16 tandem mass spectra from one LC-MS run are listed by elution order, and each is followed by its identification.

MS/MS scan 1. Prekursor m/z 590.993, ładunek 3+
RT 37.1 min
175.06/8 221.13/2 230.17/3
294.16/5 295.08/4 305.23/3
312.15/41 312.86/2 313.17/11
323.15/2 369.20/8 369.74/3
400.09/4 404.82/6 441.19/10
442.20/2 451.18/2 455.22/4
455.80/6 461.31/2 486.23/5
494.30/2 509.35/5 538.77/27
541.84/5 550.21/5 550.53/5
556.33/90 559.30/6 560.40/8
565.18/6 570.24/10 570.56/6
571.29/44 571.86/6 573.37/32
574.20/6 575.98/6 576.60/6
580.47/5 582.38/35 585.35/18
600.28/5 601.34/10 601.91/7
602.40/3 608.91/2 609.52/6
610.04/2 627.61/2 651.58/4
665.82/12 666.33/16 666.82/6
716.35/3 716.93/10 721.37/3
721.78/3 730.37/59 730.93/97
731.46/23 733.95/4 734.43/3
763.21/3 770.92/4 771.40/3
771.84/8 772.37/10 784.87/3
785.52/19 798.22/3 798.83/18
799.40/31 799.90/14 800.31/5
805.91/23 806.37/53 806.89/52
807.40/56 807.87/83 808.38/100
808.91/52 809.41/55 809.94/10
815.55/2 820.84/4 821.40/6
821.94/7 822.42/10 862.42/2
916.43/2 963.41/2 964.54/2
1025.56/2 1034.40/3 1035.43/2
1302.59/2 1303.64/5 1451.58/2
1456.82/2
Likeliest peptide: [TMTpro]-K[TMTpro]ATYEEEHR
Reliability: very strong, 99%
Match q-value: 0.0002 | From protein: Putative restriction endonuclease domain-containing protein (KY5_3333c, A0A291Q9G7) | Residues the ladder does not order: Y4-E5
Peaks accounted for: 175.06 y1, 221.13 y3^2, 294.16 y2-18, 312.15 y2, 369.20 b1^2, 404.82 b2^2, 441.19 y3, 442.20 y3 iso1, 570.24 y4, 585.35 p-18^3, 601.34 b5^2, 666.33 b6^2, 730.37 b7^2, 799.40 b8^2, 808.38 b2, 862.42 y6, 963.41 y7, 1034.40 y8, 1035.43 y8 iso1

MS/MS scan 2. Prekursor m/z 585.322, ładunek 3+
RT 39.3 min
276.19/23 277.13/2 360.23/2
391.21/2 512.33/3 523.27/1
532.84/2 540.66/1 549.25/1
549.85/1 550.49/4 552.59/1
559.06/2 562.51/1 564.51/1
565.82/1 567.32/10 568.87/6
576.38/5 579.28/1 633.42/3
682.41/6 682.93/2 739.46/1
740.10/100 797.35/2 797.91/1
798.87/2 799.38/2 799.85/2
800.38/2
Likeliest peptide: [TMTpro]-SVAAPPPRPADDTR
Reliability: strong, 90%
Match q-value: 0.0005 | From protein: Putative export associated protein (KY5_1895c, A0A291Q601) | Residues the ladder does not order: S1-A4, P5-D12, T13-R14
Peaks accounted for: 276.19 y2, 633.42 b4, 740.10 b12^2

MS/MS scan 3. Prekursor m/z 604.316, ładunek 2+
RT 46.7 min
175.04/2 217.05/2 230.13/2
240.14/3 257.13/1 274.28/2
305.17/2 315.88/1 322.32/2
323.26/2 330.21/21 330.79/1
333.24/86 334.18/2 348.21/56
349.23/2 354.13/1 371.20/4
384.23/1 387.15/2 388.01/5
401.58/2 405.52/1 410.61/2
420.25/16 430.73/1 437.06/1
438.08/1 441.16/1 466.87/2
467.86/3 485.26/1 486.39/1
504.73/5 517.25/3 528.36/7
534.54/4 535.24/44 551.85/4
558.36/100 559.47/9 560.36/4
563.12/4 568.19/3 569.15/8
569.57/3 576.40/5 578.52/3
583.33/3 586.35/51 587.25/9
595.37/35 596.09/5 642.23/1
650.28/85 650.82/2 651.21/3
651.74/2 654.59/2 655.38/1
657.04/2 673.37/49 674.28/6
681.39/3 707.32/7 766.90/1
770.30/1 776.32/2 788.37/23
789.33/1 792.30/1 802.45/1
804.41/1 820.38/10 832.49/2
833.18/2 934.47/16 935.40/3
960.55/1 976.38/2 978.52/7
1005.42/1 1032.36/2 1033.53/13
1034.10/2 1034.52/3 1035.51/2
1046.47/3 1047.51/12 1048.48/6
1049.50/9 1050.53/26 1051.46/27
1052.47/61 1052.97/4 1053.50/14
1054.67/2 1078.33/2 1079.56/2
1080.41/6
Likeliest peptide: [TMTpro]-DDDGLNVR
Reliability: very strong, 99%
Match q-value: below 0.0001 | Residues the ladder does not order: none
Peaks accounted for: 175.04 y1, 274.28 y2, 371.20 y3-17, 420.25 b1, 517.25 b2-18, 535.24 b2, 558.36 y5, 559.47 y5 iso1, 595.37 p-18^2, 650.28 b3, 673.37 y6, 674.28 y6 iso1, 707.32 b4, 788.37 y7, 789.33 y7 iso1, 820.38 b5, 934.47 b6, 935.40 b6 iso1, 1033.53 b7

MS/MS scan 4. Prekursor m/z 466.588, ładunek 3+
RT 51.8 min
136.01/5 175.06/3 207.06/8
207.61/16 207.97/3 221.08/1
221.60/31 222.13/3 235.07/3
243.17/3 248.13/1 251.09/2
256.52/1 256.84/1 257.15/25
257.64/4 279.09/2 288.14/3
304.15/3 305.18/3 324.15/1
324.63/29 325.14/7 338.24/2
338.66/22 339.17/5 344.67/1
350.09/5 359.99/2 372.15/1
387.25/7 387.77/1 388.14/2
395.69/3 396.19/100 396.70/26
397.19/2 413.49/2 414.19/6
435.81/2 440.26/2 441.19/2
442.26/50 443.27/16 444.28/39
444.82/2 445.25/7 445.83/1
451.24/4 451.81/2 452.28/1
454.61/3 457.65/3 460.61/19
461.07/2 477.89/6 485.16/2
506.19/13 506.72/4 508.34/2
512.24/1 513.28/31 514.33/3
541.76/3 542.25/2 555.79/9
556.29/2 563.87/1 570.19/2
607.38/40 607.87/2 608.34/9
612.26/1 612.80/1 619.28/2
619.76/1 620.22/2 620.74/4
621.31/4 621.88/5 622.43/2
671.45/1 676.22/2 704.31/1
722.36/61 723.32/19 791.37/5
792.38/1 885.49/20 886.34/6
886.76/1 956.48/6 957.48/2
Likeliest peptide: [TMTpro]-HAYDYGVIR
Reliability: very strong, 99%
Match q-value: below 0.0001 | Residues the ladder does not order: none
Peaks accounted for: 136.01 imm Y, 175.06 y1, 221.60 b1^2, 257.15 b2^2, 288.14 y2, 304.15 y5^2, 338.66 b3^2, 387.25 y3, 396.19 b4^2, 414.19 a1, 442.26 b1, 444.28 y4, 460.61 p-18^3, 477.89 b5^2, 506.19 b6^2, 513.28 b2, 514.33 b2 iso1, 555.79 b7^2, 607.38 y5, 722.36 y6, 723.32 y6 iso1, 791.37 b4, 792.38 b4 iso1, 885.49 y7, 886.34 y7 iso1, 956.48 y8, 957.48 y8 iso1

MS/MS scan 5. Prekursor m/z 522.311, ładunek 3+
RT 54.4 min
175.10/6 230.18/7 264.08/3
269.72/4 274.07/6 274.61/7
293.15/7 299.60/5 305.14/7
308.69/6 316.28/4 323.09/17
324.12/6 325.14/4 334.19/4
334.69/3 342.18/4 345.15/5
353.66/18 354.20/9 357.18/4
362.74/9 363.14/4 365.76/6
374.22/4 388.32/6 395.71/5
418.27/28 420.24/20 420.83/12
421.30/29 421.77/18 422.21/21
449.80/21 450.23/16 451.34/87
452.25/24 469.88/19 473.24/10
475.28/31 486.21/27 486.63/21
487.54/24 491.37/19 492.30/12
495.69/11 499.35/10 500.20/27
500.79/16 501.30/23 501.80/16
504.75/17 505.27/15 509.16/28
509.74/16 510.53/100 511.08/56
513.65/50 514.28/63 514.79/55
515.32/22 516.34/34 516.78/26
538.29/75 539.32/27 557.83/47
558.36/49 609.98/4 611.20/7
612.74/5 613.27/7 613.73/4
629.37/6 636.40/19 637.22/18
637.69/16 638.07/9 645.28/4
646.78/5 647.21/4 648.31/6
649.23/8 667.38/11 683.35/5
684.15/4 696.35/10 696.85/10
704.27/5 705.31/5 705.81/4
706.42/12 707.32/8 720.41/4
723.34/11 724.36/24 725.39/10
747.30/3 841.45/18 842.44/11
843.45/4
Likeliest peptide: [TMTpro]-LTPPQGESK[TMTpro]
Reliability: very strong, 99%
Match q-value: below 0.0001 | From protein: Phosphoenolpyruvate carboxykinase [GTP] (pckG, A0A291QF74) | Residues the ladder does not order: T2-P3, P4-Q5
Peaks accounted for: 362.74 y4^2, 418.27 b1, 421.30 b5^2, 449.80 b6^2, 451.34 y1, 452.25 y1 iso1, 475.28 y6^2, 491.37 a2, 514.28 b7^2, 516.34 p-18^3, 538.29 y2, 539.32 y2 iso1, 557.83 b8^2, 667.38 y3, 724.36 y4, 725.39 y4 iso1, 841.45 b5, 842.44 b5 iso1

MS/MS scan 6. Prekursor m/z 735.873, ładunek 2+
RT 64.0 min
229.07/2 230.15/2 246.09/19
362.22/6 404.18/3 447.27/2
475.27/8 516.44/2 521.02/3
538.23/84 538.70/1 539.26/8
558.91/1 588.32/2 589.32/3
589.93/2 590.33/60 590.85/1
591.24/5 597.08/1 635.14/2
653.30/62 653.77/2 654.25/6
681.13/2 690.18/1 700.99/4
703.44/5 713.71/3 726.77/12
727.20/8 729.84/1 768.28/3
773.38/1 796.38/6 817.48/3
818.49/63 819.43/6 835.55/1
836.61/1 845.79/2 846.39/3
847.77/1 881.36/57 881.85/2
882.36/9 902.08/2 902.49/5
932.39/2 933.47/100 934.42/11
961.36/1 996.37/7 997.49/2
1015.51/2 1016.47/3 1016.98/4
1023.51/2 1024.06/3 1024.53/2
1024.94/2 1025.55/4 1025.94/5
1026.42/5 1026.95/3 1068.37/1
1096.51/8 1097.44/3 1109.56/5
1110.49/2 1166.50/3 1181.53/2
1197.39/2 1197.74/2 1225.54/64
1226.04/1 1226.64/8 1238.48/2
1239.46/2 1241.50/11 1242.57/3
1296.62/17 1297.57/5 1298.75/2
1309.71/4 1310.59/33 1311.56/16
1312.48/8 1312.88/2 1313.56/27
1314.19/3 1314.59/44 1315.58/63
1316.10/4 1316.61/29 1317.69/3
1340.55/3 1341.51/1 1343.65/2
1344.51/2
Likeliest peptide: [TMTpro]-GLDLDDYEAR
Reliability: very strong, 99%
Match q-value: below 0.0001 | From protein: AB hydrolase-1 domain-containing protein (KY5_1468, A0A291Q4R1) | Residues the ladder does not order: none
Peaks accounted for: 229.07 y2-17, 246.09 y2, 362.22 b1, 475.27 b2, 538.23 y4, 590.33 b3, 653.30 y5, 703.44 b4, 726.77 p-18^2, 768.28 y6, 818.49 b5, 819.43 b5 iso1, 881.36 y7, 933.47 b6, 934.42 b6 iso1, 996.37 y8, 997.49 y8 iso1, 1096.51 b7, 1097.44 b7 iso1, 1109.56 y9, 1110.49 y9 iso1, 1225.54 b8, 1296.62 b9, 1297.57 b9 iso1

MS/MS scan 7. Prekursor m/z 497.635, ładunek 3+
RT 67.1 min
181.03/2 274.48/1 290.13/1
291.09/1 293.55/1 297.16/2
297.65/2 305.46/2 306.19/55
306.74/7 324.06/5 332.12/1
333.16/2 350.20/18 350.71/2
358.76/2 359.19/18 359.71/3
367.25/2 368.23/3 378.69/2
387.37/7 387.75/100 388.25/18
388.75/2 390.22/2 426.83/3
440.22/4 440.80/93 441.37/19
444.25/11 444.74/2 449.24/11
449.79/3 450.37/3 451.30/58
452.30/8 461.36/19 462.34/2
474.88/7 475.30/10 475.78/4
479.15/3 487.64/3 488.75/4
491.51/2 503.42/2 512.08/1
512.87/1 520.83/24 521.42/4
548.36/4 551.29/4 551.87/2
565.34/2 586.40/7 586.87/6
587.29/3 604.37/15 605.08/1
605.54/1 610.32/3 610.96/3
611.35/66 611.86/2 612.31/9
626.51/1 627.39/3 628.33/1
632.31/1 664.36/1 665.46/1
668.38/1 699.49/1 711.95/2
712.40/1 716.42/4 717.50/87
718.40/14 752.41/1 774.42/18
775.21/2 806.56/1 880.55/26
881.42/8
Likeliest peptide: [TMTpro]-VVTIYC[Carbamidomethyl]K[TMTpro]
Reliability: very strong, 99%
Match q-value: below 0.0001 | From protein: Putative membrane protein (KY5_5439c, A0A291QG05) | Residues the ladder does not order: V1-T3
Peaks accounted for: 306.19 y2^2, 350.20 b4-18^2, 359.19 b4^2, 387.75 y3^2, 440.80 b5^2, 444.25 y4^2, 451.30 y1, 452.30 y1 iso1, 475.30 a2, 520.83 b6^2, 586.40 b3-18, 604.37 b3, 611.35 y2, 717.50 b4, 718.40 b4 iso1, 774.42 y3, 880.55 b5, 881.42 b5 iso1

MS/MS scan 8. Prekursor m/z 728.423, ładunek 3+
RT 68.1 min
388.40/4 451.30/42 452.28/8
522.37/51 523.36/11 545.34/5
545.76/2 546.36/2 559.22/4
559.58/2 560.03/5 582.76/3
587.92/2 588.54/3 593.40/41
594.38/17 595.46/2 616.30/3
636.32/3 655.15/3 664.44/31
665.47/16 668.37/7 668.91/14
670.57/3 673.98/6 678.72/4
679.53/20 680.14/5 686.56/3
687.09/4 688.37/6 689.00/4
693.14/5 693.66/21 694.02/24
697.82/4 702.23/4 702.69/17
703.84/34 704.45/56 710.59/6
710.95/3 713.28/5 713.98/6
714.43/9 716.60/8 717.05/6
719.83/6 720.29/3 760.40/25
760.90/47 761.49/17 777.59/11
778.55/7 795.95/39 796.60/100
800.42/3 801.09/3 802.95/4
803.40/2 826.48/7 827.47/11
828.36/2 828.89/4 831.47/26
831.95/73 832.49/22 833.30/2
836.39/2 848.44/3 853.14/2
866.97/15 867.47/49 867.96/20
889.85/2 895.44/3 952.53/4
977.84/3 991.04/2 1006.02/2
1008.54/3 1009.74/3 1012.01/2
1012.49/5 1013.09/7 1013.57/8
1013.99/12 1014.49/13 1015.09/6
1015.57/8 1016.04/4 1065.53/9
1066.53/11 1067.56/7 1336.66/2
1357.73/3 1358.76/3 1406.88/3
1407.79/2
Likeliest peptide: [TMTpro]-RTETLEETAALAAAK[TMTpro]
Reliability: very strong, 99%
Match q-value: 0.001 | From protein: Putative oxidoreductase (KY5_2289, A0A291Q748) | Residues the ladder does not order: R1-A9
Peaks accounted for: 451.30 y1, 452.28 y1 iso1, 522.37 y2, 523.36 y2 iso1, 545.34 b2-17, 593.40 y3, 594.38 y3 iso1, 664.44 y4, 665.47 y4 iso1, 668.37 b9^2, 703.84 b10^2, 760.90 b11^2, 777.59 y5, 778.55 y5 iso1, 795.95 b12^2, 831.95 b13^2, 848.44 y6, 867.47 b14^2, 1406.88 b10, 1407.79 b10 iso1

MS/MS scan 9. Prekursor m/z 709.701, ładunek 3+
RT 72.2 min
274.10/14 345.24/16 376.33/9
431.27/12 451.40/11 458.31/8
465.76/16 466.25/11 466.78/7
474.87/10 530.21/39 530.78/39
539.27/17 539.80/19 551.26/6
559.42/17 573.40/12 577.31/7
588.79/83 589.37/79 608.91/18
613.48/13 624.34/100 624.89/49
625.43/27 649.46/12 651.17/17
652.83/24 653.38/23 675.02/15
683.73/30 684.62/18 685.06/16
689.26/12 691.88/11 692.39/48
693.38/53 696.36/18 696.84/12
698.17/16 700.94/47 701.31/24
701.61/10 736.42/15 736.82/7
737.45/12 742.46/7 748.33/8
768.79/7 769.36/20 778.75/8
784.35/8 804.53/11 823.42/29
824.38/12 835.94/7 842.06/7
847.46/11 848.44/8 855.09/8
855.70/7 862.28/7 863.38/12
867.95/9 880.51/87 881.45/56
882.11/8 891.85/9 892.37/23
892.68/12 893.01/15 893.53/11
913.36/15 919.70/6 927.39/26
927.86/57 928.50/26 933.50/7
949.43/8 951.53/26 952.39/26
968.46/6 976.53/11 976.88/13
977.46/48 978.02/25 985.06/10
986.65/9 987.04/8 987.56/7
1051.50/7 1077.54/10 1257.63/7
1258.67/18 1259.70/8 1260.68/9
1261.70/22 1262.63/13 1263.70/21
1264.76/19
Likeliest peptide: [TMTpro]-GEGAEVTEVAGSYDLAVR
Reliability: strong, 90%
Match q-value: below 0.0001 | From protein: Threonine dehydratase (KY5_0312, A0A291Q0R5) | Residues the ladder does not order: G1-E5, T7-E8
Peaks accounted for: 274.10 y2, 345.24 y3, 458.31 y4, 573.40 y5, 588.79 b9^2, 624.34 b10^2, 652.83 b11^2, 696.36 b12^2, 736.42 y6, 748.33 b5, 823.42 y7, 824.38 y7 iso1, 847.46 b6, 880.51 y8, 881.45 y8 iso1, 927.86 b16^2, 933.50 y9-18, 951.53 y9, 977.46 b17^2, 1077.54 b8

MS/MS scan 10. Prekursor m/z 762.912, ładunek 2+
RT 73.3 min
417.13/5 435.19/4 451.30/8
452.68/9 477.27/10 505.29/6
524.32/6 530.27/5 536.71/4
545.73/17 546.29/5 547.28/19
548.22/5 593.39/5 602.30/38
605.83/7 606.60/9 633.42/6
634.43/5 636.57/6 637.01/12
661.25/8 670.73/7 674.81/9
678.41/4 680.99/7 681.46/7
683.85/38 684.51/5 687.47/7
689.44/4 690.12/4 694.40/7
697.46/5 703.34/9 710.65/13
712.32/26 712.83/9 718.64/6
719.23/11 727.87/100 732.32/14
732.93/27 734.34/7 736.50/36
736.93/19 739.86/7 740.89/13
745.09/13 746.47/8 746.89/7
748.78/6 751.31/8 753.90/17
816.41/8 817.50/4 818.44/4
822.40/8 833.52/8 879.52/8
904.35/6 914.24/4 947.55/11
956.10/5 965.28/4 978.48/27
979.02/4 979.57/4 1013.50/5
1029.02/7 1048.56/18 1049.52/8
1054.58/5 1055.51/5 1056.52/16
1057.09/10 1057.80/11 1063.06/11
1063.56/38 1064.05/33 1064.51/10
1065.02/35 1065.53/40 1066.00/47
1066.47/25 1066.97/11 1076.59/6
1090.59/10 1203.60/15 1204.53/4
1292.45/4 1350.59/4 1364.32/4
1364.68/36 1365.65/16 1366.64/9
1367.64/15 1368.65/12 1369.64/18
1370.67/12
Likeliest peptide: [TMTpro]-GDTMIGVPFQR
Reliability: strong, 90%
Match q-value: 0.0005 | From protein: Glycosyl hydrolase family 109 protein (KY5_0521, A0A291Q1E4) | Residues the ladder does not order: G1-D2, P8-Q10
Peaks accounted for: 477.27 b2, 530.27 y4-17, 547.28 y4, 548.22 y4 iso1, 681.46 a4, 703.34 y6, 753.90 p-18^2, 816.41 y7, 817.50 y7 iso1, 822.40 b5, 879.52 b6, 947.55 y8, 978.48 b7, 1048.56 y9, 1049.52 y9 iso1, 1350.59 b10

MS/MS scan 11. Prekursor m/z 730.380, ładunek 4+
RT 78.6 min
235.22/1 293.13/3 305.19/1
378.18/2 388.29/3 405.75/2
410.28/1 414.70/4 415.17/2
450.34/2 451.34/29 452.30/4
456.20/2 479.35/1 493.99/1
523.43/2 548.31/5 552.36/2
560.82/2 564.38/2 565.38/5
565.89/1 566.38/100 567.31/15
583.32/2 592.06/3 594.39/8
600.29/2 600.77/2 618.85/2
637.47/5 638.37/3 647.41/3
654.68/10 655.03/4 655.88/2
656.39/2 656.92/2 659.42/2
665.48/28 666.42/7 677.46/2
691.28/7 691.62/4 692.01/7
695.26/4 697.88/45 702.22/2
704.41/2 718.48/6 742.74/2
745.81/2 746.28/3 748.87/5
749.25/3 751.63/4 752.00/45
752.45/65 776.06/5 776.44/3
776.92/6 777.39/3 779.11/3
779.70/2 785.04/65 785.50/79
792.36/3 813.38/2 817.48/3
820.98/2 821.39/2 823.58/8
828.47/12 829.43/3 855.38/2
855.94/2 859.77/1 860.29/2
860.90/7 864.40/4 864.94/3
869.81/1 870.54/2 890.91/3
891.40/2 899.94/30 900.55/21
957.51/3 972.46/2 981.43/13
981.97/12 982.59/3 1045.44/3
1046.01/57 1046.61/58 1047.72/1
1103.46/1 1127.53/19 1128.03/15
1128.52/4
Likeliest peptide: [TMTpro]-QLSDALLHAGADSGSAYEYVDK[TMTpro]
Reliability: very strong, 99%
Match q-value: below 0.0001 | From protein: Peptidase M6-like domain-containing protein (KY5_8028c, A0A291QND1) | Residues the ladder does not order: Q1-A11, D12-G14, S15-A16
Peaks accounted for: 451.34 y1, 452.30 y1 iso1, 566.38 y2, 567.31 y2 iso1, 647.41 y3-18, 665.48 y3, 666.42 y3 iso1, 691.62 b11^2, 820.98 b14^2, 828.47 y4, 829.43 y4 iso1, 899.94 b16^2, 957.51 y5, 981.43 b17^2, 1046.01 b18^2, 1127.53 b19^2

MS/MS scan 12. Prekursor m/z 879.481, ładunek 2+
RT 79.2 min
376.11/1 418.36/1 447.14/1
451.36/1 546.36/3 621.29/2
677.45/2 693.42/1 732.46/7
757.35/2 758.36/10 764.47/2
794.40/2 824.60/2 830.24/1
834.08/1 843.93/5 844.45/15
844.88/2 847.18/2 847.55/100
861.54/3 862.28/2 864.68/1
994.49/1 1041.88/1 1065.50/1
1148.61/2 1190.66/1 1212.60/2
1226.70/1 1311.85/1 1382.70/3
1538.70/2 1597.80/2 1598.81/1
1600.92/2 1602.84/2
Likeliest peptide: [TMTpro]-AAVM[Oxidation]ALSYVAQSAR
Reliability: strong, 90%
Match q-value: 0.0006 | Residues the ladder does not order: A2-V3, L6-S7, Y8-V9, A10-R14
Peaks accounted for: 546.36 b3, 693.42 b4, 764.47 b5, 794.40 y7, 1226.70 b9, 1382.70 y13

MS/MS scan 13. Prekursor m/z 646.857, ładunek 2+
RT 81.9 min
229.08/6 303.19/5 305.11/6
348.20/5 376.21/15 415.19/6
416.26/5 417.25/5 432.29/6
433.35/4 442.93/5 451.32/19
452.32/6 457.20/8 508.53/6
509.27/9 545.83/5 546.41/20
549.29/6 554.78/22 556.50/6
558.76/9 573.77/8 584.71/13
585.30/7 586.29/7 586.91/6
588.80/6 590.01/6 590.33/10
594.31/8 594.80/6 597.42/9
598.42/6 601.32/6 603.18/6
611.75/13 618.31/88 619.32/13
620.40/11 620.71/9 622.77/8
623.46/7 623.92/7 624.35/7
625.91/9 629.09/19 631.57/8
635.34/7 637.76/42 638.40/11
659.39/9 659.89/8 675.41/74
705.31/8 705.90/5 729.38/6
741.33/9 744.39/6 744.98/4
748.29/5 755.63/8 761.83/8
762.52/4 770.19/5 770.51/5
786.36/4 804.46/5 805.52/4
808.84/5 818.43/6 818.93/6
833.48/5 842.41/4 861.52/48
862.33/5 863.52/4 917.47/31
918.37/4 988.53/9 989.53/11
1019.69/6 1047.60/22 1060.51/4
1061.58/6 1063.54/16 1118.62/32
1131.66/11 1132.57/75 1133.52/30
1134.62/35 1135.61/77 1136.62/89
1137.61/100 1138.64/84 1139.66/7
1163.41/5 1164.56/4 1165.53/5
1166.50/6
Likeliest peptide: [TMTpro]-AGLEWWAR
Reliability: very strong, 99%
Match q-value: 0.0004 | From protein: HTH tetR-type domain-containing protein (KY5_3771c, A0A291QAQ8) | Residues the ladder does not order: G2-L3
Peaks accounted for: 348.20 a1, 376.21 b1, 432.29 y3, 546.41 b3, 601.32 y4-17, 618.31 y4, 619.32 y4 iso1, 637.76 p-18^2, 675.41 b4, 729.38 y5-18, 833.48 a5, 842.41 y6-18, 861.52 b5, 862.33 b5 iso1, 917.47 y7, 918.37 y7 iso1, 1047.60 b6, 1118.62 b7

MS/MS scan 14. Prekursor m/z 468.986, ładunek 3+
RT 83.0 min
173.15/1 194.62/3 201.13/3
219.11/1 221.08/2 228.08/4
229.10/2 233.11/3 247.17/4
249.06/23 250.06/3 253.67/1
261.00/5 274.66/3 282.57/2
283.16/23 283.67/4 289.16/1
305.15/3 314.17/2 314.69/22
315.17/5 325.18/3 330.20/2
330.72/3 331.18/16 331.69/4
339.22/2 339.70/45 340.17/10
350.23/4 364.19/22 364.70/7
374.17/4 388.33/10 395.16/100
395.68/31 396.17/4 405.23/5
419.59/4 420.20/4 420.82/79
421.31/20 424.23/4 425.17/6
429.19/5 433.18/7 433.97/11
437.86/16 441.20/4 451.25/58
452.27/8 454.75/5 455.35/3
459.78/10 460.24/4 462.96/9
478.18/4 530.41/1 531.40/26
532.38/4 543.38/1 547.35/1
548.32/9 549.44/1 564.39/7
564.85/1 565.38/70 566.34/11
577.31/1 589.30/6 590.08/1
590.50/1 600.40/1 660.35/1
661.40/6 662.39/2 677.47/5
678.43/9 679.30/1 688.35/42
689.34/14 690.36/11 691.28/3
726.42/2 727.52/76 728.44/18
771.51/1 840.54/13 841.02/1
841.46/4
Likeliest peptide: [TMTpro]-IIPVLNK[TMTpro]
Reliability: very strong, 98%
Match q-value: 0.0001 | From protein: Elongation factor 4 (lepA, A0A291Q854) | Residues the ladder does not order: I1-I2
Peaks accounted for: 283.16 y2^2, 314.69 b3^2, 339.70 y3^2, 364.19 b4^2, 420.82 b5^2, 437.86 y5^2, 451.25 y1, 452.27 y1 iso1, 462.96 p-18^3, 531.40 b2, 532.38 b2 iso1, 548.32 y2-17, 549.44 y2-17 iso1, 565.38 y2, 566.34 y2 iso1, 661.40 y3-17, 662.39 y3-17 iso1, 678.43 y3, 679.30 y3 iso1, 727.52 b4, 728.44 b4 iso1, 840.54 b5

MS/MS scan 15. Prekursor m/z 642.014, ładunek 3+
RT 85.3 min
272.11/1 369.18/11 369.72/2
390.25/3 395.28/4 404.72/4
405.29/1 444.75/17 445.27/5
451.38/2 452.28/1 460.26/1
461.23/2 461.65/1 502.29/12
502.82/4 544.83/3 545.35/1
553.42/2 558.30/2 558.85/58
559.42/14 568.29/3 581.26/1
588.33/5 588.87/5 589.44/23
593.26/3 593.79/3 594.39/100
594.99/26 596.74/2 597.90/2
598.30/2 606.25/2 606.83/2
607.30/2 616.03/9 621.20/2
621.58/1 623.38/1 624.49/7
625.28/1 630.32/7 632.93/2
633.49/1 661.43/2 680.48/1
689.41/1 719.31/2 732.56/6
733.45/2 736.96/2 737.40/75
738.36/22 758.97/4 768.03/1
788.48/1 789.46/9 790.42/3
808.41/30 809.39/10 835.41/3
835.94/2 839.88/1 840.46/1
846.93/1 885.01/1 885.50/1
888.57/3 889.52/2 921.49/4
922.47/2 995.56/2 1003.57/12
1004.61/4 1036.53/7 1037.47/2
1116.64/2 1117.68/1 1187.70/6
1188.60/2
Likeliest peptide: [TMTpro]-GLWAGVDIAPSYGTGR
Reliability: very strong, 99%
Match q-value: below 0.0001 | From protein: ornithine aminotransferase (KY5_4935c, A0A291QES3) | Residues the ladder does not order: G1-W3, P10-Y12, G13-R16
Peaks accounted for: 369.18 y7^2, 390.25 y4, 404.72 y8^2, 444.75 b6^2, 502.29 b7^2, 558.85 b8^2, 568.29 y11^2, 594.39 b9^2, 661.43 b3, 719.31 y7-18, 732.56 b4, 733.45 b4 iso1, 737.40 y7, 738.36 y7 iso1, 758.97 b12-18^2, 789.46 b5, 808.41 y8, 809.39 y8 iso1, 888.57 b6, 889.52 b6 iso1, 921.49 y9, 922.47 y9 iso1, 1003.57 b7, 1004.61 b7 iso1, 1036.53 y10, 1037.47 y10 iso1, 1116.64 b8, 1117.68 b8 iso1, 1187.70 b9, 1188.60 b9 iso1

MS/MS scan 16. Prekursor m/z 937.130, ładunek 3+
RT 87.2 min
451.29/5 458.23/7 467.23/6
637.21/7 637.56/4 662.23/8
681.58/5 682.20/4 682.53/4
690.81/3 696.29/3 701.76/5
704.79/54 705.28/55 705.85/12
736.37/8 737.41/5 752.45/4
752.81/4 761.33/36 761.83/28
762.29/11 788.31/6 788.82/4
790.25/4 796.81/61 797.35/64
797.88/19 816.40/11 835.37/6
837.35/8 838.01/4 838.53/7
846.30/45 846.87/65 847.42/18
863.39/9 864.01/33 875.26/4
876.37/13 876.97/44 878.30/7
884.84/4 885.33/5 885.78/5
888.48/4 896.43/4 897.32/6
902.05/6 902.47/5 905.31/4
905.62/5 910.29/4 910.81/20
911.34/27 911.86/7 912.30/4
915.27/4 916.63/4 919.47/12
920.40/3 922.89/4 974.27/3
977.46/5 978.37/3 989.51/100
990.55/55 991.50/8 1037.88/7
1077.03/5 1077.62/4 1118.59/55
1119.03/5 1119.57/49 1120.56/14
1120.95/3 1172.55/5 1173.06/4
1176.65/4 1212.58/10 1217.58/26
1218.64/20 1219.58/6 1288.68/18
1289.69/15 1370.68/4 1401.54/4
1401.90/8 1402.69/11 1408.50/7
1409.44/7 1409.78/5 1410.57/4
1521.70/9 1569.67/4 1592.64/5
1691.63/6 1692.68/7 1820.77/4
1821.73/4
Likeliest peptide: [TMTpro]-EQWDDGC[Carbamidomethyl]NVLAVEPGVVVAYER
Reliability: very strong, 99%
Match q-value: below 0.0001 | From protein: Arginine deiminase (arcA, A0ABY3WJU1) | Residues the ladder does not order: E1-D4, G6-V9, P14-V16, V18-A19, Y20-R22
Peaks accounted for: 467.23 y3, 637.21 y5, 704.79 b9^2, 736.37 y6, 737.41 y6 iso1, 761.33 b10^2, 797.35 b11^2, 846.87 b12^2, 863.39 b4, 911.34 b13^2, 916.63 y17^2, 989.51 y9, 990.55 y9 iso1, 1118.59 y10, 1217.58 y11, 1218.64 y11 iso1, 1288.68 y12, 1289.69 y12 iso1, 1401.90 y13, 1408.50 b9, 1409.44 b9 iso1, 1521.70 b10, 1592.64 b11, 1820.77 b13, 1821.73 b13 iso1

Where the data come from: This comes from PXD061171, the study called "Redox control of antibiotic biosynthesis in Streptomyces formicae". Sampled organism(s): Streptomyces formicae. The sample: material: whole-cell biomass; medium: SFM agar; time: 5 days growth. Protease for the digest: trypsin. The instrument in this experiment was Orbitrap Eclipse; ions were fragmented by CID. Fragments were measured at unit resolution, so match them within 0.5 m/z.